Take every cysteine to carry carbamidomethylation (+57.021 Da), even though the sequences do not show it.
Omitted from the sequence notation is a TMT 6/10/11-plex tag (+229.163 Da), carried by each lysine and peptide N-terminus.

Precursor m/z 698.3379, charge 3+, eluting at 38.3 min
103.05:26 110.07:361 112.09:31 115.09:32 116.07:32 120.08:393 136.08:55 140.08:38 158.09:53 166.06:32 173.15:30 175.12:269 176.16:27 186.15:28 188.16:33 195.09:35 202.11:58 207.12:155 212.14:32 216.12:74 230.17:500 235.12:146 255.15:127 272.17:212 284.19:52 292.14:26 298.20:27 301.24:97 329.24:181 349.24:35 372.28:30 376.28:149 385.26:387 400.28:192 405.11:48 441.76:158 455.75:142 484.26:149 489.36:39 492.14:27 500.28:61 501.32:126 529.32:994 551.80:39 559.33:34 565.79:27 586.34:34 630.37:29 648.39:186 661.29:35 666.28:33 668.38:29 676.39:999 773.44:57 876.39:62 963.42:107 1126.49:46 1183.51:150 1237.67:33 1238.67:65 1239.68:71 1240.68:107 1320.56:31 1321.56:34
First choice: VAEFPHGYSSCEDIPR
Conf.: 0.99
Runners-up: none
PTMs: only the fixed ones | Theoretical neutral mass: 2091.9887 Da | Precursor mass error: +1.5 ppm | Cleavages seen: 13 of 15 | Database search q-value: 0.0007 | Precursor neutral mass: 2091.992 Da | Residues the ladder does not order: S10-E12
Peaks accounted for: 110.07 -> imm. H, 112.09 -> imm. R-NH3, 120.08 -> imm. F, 136.08 -> imm. Y, 158.09 -> y1-NH3, 175.12 -> y1, 195.09 -> HG internal, 207.12 -> PH-CO internal, 230.17 -> intact tag, 235.12 -> PH internal, 255.15 -> y2-NH3, 272.17 -> y2, 292.14 -> PHG internal, 301.24 -> a1, 329.24 -> b1, 372.28 -> a2, 385.26 -> y3, 400.28 -> b2, 405.11 -> CED internal, 455.75 -> b6^2+, 484.26 -> b7^2+, 492.14 -> SCED internal, 500.28 -> y4, 501.32 -> a3, 529.32 -> b3, 565.79 -> b8^2+, 648.39 -> a4, 676.39 -> b4, 773.44 -> b5, 876.39 -> y7, 963.42 -> y8, 1126.49 -> y9, 1183.51 -> y10, 1320.56 -> y11, 1321.56 -> y11 isotope

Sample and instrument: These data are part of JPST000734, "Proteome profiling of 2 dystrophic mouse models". The sample analysed here came from Mus musculus. Sample details: strain: C57BL/6 background; material: tibialis anterior muscle; health: mixed: healthy and Duchenne muscular dystrophy models; time: 16 weeks of age; multiplexed genotypes: wild type, mdx, mdx52 (3 mice each); fraction: IEF fraction 55. Digestion of the proteins employed trypsin. Mass spectrometer: Q Exactive. Fragmentation method: HCD.